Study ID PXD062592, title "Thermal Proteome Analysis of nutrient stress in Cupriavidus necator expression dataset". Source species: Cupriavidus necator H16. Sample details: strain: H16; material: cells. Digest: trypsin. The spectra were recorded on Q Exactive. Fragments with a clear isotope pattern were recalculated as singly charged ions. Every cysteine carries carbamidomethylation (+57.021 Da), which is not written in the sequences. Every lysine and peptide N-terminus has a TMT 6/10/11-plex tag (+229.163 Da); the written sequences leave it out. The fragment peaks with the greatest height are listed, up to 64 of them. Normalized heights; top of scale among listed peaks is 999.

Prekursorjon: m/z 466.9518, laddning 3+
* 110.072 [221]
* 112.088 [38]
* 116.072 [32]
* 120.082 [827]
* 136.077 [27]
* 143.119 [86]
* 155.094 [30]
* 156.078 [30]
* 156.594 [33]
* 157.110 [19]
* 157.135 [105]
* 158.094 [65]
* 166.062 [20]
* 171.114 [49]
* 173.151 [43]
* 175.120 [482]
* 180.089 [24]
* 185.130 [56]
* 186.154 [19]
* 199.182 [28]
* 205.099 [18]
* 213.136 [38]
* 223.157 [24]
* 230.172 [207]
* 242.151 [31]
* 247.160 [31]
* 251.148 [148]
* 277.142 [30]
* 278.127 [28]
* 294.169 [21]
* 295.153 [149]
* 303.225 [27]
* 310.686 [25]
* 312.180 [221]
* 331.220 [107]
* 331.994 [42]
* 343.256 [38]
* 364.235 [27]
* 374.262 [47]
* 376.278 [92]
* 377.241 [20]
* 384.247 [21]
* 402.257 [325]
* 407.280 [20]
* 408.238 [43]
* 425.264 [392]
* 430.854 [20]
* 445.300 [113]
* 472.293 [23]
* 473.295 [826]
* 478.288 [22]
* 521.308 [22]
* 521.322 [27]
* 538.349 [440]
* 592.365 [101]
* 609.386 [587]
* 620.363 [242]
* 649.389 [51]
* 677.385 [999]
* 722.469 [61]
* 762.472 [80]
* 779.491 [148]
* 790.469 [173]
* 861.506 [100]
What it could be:
- TAAFGLALLHR (near certain)
Elemental formula: C62[13C]4H108N17[15N]O15
Calculated mass: 1397.8346 Da
Share of listed intensity explained: 90%
Cleavages seen: 10 of 10
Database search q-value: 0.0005
Protein's organism: Cupriavidus necator
Measured neutral mass: 1397.834 Da
Order taken from the database: none
Fragment annotation:
| m/z | ion |
|---|---|
| 677.385 | b5 |
| 120.082 | immonium F |
| 473.295 | b3 |
| 609.386 | y5 |
| 175.120 | y1 |
| 538.349 | y4 |
| 425.264 | y3 |
| 402.257 | b2 |
| 620.363 | b4 |
| 312.180 | y2 |
| 110.072 | immonium H |
| 230.172 | whole tag |
| 790.469 | b6 |
| 295.153 | y2-NH3 |
| 779.491 | y7 |
| 445.300 | a3 |
| 331.220 | b1 |
| 157.135 | internal LA-CO |
| 592.365 | y5-NH3 |
| 861.506 | b7 |
| 143.119 | internal GL-CO |
| 762.472 | y7-NH3 |
| 158.094 | y1-NH3 |
| 722.469 | y6 |
| 185.130 | internal LA |
| 649.389 | a5 |
| 171.114 | internal GL |
| 374.262 | a2 |
| 408.238 | y3-NH3 |
| 213.136 | y3 2+ |
| 112.088 | immonium R-NH3 |
| 156.594 | y2 2+ |
| 242.151 | internal GLA |
| 521.322 | y4-NH3 |
| 303.225 | a1 |
| 364.235 | internal LLH |
| 384.247 | b2-H2O |
| 294.169 | y2-H2O |
| 157.110 | y1-H2O |
| 205.099 | internal FG |